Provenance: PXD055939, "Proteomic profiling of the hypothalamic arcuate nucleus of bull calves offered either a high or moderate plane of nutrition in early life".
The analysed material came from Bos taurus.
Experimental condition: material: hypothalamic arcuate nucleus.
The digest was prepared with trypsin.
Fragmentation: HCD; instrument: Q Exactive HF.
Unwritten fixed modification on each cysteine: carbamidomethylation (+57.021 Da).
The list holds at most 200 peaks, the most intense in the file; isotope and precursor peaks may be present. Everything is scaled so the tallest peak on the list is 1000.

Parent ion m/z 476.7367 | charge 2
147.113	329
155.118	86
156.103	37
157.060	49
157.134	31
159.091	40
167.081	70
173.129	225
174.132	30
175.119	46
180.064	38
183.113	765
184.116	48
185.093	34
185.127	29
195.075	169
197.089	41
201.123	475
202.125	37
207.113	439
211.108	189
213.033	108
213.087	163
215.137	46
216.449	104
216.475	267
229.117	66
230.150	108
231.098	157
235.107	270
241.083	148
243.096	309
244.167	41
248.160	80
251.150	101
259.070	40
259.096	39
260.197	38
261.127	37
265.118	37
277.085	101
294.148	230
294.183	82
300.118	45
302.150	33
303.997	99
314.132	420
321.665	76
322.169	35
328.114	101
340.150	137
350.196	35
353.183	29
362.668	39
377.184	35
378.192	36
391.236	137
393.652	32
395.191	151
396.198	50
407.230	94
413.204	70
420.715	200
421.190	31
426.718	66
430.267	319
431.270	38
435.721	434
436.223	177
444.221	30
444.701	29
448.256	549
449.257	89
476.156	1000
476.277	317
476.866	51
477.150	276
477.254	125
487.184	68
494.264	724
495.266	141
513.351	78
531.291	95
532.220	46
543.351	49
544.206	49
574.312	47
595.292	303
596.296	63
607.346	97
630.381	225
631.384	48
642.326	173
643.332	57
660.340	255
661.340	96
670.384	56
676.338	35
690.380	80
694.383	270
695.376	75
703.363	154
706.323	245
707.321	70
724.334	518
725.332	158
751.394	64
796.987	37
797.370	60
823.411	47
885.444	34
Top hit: EESISLM[Oxidation]K
Est. probability: 99%
Modifications: oxidation on M7
Formula: C39H69N9O16S
Monoisotopic mass: 951.4583 Da
Explained intensity: 20%
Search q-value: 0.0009
Protein: Structural maintenance of chromosomes protein 3 (SMC3, O97594)
Order taken from the database: none
Peak labels: 494.26 is y4, 147.11 is y1, 430.27 is y4-CH4SO, 694.38 is y6, 294.15 is y2, 630.38 is y6-CH4SO, 231.10 is a2, 241.08 is b2-H2O, 495.27 is y4 M+1, 230.15 is y2-CH4SO, 328.11 is b3-H2O, 607.35 is y5, 407.23 is y3, 543.35 is y5-CH4SO, 631.38 is y6-CH4SO M+1, 823.41 is y7, 259.10 is b2, 431.27 is y4-CH4SO M+1